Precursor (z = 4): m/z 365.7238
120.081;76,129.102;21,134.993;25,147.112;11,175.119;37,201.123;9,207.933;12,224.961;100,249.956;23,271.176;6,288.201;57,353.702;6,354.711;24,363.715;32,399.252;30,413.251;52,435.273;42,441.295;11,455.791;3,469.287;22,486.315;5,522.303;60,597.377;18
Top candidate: RAQLKEVLSFLR, probability 99%
Elemental formula: C66H114N20O17; Calculated mass: 1458.8671 Da; Share of listed intensity explained: 66%; Bond coverage: 8 of 11; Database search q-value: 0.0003; From protein: NADH-quinone oxidoreductase subunit C/D (nuoC, Q88FH5); Organism: Pseudomonas putida; Residues whose order the peaks leave open: R1-L4
Fragment annotation: {"120.08": "imm(F)", "522.30": "y4", "288.20": "y2", "413.25": "b7++", "435.27": "y3", "175.12": "y1", "363.72": "b6++", "354.71": "b6-H2O++", "469.29": "b4", "597.38": "b5", "441.30": "a4", "201.12": "internal-LS", "271.18": "y2-NH3"}

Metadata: Sample origin: Pseudomonas putida KT2440. Sample details: strain: PaW85 (KT2440 isogenic); material: whole cells; genotype: truA deletion; medium: M9 glucose + casamino acids; time: mid-log phase. The digest was prepared with trypsin. Spectra from LTQ Orbitrap XL.